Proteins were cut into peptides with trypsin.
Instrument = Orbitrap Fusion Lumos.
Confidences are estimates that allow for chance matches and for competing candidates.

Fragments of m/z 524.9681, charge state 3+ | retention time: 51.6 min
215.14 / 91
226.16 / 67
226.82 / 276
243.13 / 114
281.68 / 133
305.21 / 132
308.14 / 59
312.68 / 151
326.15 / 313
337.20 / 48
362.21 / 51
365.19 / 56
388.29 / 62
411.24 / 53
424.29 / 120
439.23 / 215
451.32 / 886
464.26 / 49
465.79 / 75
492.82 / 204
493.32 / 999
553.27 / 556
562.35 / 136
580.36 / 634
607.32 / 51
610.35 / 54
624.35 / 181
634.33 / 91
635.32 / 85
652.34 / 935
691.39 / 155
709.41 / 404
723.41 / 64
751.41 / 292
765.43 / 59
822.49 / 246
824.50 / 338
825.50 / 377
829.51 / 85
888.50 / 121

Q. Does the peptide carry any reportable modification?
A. Yes, record a TMTpro tag on K11.

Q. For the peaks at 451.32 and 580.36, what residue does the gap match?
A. gap=129.04; residue=glutamate (E); residue mass=129.04

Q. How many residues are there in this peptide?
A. The peptide is 11 residues long.

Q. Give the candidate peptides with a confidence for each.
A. {"TSHINVVLEEK[TMTpro]": "almost certain, 99%"}

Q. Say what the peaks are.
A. {"215.14": "int LE-CO", "226.16": "y1 2+", "243.13": "int LE", "281.68": "y2-H2O 2+", "305.21": "intact tag", "308.14": "b3-H2O", "326.15": "b3", "365.19": "int HIN", "411.24": "a4", "439.23": "b4", "451.32": "y1", "464.26": "int HINV", "553.27": "b5", "562.35": "y2-H2O", "580.36": "y2", "624.35": "a6", "634.33": "b6-H2O", "635.32": "b6-NH3", "652.34": "b6", "691.39": "y3-H2O", "709.41": "y3", "723.41": "a7", "751.41": "b7", "822.49": "y4"}

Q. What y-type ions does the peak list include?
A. y1, y2, y3 and y4.

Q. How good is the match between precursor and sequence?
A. Error in ppm: -1.2 (calculated m/z 524.9687).